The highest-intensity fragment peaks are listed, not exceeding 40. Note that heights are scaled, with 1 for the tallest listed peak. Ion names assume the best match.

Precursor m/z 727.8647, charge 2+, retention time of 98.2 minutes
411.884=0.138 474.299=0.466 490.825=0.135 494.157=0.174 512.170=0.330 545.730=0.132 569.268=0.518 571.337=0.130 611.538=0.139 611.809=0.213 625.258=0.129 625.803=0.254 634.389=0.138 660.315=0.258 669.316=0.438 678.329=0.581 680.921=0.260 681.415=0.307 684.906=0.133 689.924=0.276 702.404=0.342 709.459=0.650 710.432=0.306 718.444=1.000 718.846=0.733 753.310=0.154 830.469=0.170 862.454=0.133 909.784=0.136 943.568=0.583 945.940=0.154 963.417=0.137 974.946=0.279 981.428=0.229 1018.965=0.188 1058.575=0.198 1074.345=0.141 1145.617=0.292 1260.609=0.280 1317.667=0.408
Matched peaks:
474.299	y4+
702.404	y6+ +LD
830.469	y7+ +Q
943.568	y8+ +L
1058.575	y9+ +D
1145.617	y10+ +S
1317.667	y12+ +GD
512.170	b5+
625.258	b6+ +L
753.310	b7+ +Q
981.428	b9+ +LD
569.268	b10++ +R
625.803	b11++ +I
669.316	b12++ +S
494.157	b5-H2O+
963.417	b9-H2O+
660.315	b12-H2O++
718.846	precursor-H2O++
ID: HGDSDLQLDRISV (99%)
Precursor error: -0.9 ppm | Taxon: Homo sapiens | Measured neutral mass: 1453.715 Da

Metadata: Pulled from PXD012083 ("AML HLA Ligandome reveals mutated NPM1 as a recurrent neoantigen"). Source organism: Homo sapiens. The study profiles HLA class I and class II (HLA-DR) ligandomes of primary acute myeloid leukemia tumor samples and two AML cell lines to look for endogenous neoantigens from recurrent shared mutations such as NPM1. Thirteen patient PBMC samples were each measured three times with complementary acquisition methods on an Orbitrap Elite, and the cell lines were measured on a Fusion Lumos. Cell lysis, HLA class I capture with W6/32 or HLA-DR capture with L243 on Protein A Sepharose, acetic acid elution, MWCO filtration, C18 StageTip desalting; nanoLC-MS/MS on in-house C18 columns, Orbitrap Elite (patients) or Fusion Lumos (cell lines). Conditions of this sample: material: peripheral blood mononuclear cells; clinical group: acute myeloid leukemia; extract: HLA-bound peptides (immunoprecipitation). No enzymatic digestion preceded the measurement of these peptides. Fragment ions were generated by CID.